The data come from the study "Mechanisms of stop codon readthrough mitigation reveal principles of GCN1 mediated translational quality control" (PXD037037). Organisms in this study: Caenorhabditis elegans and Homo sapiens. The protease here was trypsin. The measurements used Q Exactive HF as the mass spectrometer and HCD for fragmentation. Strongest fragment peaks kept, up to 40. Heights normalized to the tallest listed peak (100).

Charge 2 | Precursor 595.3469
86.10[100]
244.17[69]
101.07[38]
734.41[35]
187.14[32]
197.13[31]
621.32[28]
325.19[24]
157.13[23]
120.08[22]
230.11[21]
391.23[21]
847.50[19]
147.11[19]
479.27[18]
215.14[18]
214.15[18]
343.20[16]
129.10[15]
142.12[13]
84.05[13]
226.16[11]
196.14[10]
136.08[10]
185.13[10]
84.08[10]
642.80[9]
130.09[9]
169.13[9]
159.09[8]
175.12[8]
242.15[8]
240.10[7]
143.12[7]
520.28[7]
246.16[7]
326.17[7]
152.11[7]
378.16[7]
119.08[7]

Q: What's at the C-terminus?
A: Lysine, written K.

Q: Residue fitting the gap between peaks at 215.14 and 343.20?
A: Taking the difference yields 128.06, in agreement with glutamine (Q), residue mass 128.06.

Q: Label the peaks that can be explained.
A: imm. L/I (86.10) | y2 (244.17) | imm. Q (101.07) | y6 (734.41) | a2 (187.14) | b2-H2O (197.13) | y5 (621.32) | b3-H2O (325.19) | imm. F (120.08) | TQ internal (230.11) | y3 (391.23) | y7 (847.50) | y1 (147.11) | y8-H2O(2+) (479.27) | b2 (215.14) | QI-CO internal (214.15) | b3 (343.20) | y1-H2O (129.10) | imm. E-H2O (84.05) | y2-H2O (226.16) | imm. K-NH3 (84.08) | y1-NH3 (130.09) | QI internal (242.15) | y4 (520.28) | b3-NH3 (326.17) | TEF internal (378.16)

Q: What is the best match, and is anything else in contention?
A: LTQIITEFPK
Probability correct: 99%

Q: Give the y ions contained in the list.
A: y1, y2, y3, y4, y5, y6 and y7.

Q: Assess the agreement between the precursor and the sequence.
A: The calculated m/z comes out at 595.3450, for an error of +3.2 ppm.